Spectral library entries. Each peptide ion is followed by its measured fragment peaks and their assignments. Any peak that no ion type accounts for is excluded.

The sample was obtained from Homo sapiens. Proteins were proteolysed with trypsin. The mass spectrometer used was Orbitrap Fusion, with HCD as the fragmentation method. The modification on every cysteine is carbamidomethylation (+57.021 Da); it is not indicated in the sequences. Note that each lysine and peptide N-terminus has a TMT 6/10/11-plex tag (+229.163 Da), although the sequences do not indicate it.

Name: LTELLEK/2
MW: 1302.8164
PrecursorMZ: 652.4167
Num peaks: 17
102.055 6 imm. E
230.170 100 intact tag
315.260 13 a1
343.254 37 b1
376.275 67 y1
444.302 12 b2
505.319 27 y2
573.347 28 b3
618.404 22 y3
643.413 18 parent-H2O++
658.434 9 a4
686.431 27 b4
731.491 20 y4
799.515 19 b5
860.530 9 y5
928.555 22 b6
961.577 45 y6
Probability correct: 99%

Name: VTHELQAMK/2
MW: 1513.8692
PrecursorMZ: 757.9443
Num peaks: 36
110.071 9 imm. H
230.170 100 intact tag
239.114 11 internal TH
267.109 6 internal HE
301.243 35 a1
329.238 67 b1
368.155 11 internal THE
376.275 45 y1
402.291 5 a2
412.276 5 b2-H2O
430.286 40 b2
507.316 30 y2
539.349 12 a3
543.304 5 y7++
567.344 28 b3
578.353 50 y3
593.826 11 y8++
668.394 14 a4
688.399 4 y4-H2O
689.386 8 y4-NH3
696.388 69 b4
706.412 43 y4
748.938 17 parent-H2O++
749.441 25 parent-H2O++ iso1
781.477 4 a5
809.473 27 b5
819.496 55 y5
909.535 4 a6
930.531 5 y6-H2O
937.531 37 b6
948.539 46 y6
1008.568 27 b7
1085.596 41 y7
1111.610 4 a8
1139.611 18 b8
1186.644 63 y8
Probability correct: 99%